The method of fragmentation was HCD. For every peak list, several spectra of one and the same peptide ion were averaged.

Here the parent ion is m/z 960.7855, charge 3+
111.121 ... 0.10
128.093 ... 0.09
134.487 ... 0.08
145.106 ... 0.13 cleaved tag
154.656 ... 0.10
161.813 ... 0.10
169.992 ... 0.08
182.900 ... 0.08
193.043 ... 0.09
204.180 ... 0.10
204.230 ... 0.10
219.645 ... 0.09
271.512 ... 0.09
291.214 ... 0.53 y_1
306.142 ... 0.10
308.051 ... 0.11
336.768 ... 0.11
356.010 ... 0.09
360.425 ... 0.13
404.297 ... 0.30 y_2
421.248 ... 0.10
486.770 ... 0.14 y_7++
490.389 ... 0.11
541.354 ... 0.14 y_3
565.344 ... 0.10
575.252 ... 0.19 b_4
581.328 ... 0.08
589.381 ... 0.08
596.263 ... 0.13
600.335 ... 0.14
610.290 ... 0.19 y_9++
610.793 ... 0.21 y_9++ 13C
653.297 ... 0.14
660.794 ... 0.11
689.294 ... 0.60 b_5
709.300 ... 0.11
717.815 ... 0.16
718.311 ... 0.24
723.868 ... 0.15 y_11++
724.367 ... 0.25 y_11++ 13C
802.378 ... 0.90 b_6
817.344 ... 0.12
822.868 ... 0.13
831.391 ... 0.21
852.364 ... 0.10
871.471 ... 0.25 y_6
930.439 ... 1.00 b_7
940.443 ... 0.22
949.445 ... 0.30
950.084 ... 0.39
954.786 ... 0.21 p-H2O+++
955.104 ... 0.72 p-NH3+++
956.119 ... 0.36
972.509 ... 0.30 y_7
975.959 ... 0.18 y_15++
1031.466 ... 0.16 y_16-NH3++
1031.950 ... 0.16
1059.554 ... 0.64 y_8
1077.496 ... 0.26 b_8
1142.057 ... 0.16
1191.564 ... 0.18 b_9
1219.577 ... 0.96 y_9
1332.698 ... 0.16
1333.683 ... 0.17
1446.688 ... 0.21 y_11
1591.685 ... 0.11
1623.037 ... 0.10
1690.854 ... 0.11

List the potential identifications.
1. [+144.1021]-DNNSNIQFNNENIC[+57.0215]STSNEHLK[+144.1021] [0.99]

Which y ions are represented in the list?
y1, y2, y3, y6, y7, y8, y9, y11 and y15.

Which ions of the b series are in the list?
b4, b5, b6, b7, b8 and b9.

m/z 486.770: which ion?
m/z 486.770 is labelled y_7++, which refers to the last 7 residues (TSNEHLK), charge 2+.